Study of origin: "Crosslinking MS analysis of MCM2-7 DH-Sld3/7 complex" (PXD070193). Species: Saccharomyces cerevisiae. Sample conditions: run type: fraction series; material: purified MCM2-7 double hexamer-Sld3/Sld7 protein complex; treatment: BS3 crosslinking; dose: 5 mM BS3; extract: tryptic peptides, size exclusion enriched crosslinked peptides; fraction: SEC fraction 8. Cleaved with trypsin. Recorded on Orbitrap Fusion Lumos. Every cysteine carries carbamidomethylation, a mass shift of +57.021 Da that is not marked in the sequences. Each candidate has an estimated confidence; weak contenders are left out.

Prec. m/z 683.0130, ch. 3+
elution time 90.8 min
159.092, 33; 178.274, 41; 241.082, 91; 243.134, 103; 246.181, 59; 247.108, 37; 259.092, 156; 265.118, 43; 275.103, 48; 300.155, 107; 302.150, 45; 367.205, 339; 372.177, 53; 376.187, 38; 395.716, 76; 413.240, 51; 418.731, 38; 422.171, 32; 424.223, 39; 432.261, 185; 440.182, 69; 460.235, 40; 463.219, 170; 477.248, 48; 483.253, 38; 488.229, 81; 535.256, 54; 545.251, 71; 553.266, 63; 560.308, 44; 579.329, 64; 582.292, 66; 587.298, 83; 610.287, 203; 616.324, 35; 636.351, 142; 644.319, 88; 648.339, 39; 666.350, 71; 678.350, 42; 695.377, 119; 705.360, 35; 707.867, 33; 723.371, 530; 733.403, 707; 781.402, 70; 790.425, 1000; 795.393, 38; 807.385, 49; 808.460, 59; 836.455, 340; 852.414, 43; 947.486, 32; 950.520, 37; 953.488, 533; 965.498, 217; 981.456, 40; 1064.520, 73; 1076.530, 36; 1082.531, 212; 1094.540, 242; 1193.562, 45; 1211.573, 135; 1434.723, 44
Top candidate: [+42.0106]-KEYFLLEEYGPGFWVK (70%) / K[+42.0106]EYFLLEEYGPGFWVK (15%)
These differ only in where the modification sits.
Protein: DNA replication regulator SLD3 (SLD3, P53135)
Annotation (first sequence):
mz,ion
246.181,y2
432.261,y3
579.329,y4
636.351,y5
733.403,y6
367.205,y6^2
790.425,y7
395.716,y7^2
953.488,y8
477.248,y8^2
1082.531,y9
1211.573,y10
300.155,b2
463.219,b3
610.287,b4
723.371,b5
836.455,b6
418.731,b6^2
965.498,b7
483.253,b7^2
1094.540,b8
1064.520,y9-18
1193.562,y10-18
705.360,b5-18
947.486,b7-18
1076.530,b8-18
582.292,a4
695.377,a5
808.460,a6
241.082,int EE-18
243.134,int LE
259.092,int EE
302.150,int PGF
372.177,int LEE
422.171,int EYF-18
424.223,int YFL
440.182,int EYF
488.229,int PGFW
553.266,int EYFL
587.298,int PGFWV
159.092,immonium W